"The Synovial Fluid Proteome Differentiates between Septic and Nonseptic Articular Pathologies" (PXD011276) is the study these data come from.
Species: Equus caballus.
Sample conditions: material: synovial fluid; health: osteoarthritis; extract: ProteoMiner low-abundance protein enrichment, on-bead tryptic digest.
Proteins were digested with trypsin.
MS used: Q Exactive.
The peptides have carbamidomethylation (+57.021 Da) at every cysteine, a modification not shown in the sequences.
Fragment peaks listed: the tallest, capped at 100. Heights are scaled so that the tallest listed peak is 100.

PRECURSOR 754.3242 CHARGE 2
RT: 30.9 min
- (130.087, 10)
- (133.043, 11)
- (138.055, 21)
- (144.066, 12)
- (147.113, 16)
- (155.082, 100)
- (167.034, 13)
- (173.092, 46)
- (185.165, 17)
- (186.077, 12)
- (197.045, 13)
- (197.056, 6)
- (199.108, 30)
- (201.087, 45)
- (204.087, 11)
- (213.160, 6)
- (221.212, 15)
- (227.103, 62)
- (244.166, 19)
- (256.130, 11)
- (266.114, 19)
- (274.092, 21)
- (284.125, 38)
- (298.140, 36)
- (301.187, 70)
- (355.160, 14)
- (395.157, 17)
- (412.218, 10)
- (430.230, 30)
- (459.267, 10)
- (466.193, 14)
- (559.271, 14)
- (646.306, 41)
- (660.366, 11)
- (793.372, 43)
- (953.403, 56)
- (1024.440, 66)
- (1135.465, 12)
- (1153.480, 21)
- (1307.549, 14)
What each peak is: 130.087: y1-NH3, 133.043: immonium C(cam), 147.113: y1, 155.082: int(GP), 173.092: a2, 199.108: int(PE-CO), 201.087: b2, 227.103: int(PE), 244.166: y2, 266.114: int(EGP-H2O), 284.125: int(EGP), 298.140: int(PEA), 301.187: y3, 355.160: b4, 412.218: y4-H2O, 430.230: y4, 466.193: b5-H2O, 559.271: y5, 646.306: y6, 793.372: y7, 953.403: y8, 1024.440: y9, 1135.465: y10-H2O, 1153.480: y10, 1307.549: y12
Plausible peptides:
- AEGPEACFSEEGPK [0.99]
Modified residues: only the fixed ones
Chemical formula: C63H94N16O25S
Precursor error: +2.8 ppm
Bonds covered: 11 of 13
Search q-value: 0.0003
Protein match: Afamin (AFM, F7B3I5)
Residues: 583-596
Measured neutral mass: 1506.634 Da